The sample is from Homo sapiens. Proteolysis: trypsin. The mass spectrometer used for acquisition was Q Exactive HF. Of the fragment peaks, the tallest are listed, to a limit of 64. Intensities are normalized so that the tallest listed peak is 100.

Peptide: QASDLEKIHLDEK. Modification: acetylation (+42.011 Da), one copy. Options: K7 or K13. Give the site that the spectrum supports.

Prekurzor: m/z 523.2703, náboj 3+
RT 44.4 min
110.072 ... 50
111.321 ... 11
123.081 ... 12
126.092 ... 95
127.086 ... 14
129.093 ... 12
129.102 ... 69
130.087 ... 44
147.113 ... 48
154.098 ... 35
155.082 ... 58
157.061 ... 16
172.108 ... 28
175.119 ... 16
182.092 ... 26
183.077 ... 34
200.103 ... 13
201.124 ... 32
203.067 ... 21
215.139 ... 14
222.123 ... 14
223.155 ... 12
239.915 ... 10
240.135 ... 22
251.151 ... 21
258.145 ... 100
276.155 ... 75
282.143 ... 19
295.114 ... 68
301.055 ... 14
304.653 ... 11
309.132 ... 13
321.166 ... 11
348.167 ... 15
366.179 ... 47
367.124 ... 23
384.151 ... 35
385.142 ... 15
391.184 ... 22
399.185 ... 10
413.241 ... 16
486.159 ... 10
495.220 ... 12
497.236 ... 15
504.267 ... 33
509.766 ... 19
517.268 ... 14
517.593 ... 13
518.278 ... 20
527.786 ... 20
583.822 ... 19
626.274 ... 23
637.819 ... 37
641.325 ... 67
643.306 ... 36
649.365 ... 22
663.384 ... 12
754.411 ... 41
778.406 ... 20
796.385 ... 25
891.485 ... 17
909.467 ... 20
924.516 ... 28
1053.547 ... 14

Site assignment: K7 (QASDLEK[Acetyl]IHLDEK). Modification at K7 explains y1 at 147.113, y2 at 276.155 and y6 at 754.411; modification at K13 does not.

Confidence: 99%
Marked peaks: y2-H2O = 258.145, immonium K(ac)-NH3 = 126.092, y2 = 276.155, y1-H2O = 129.102, y5 = 641.325, immonium H = 110.072, y1 = 147.113, HLD internal = 366.179, y1-NH3 = 130.087, y6 = 754.411, b11-H2O++ = 637.819, b4-H2O = 384.151, b2-NH3 = 183.077, y4 = 504.267, a2 = 172.108, y7 = 924.516, b2-H2O = 182.092, b7-H2O = 796.385, b6-H2O = 626.274, y3 = 391.184, SD internal = 203.067, IH internal = 251.151, b8-H2O = 909.467, y8-H2O++ = 518.278, y9++ = 583.822, LEK[Acetyl] internal = 413.241, b5-H2O = 497.236, y8 = 1053.547, prec-H2O+++ = 517.268, b2 = 200.103, prec-NH3+++ = 517.593, IH-CO internal = 223.155, HLDE internal = 495.220, y5++ = 321.166, b7-NH3++ = 399.185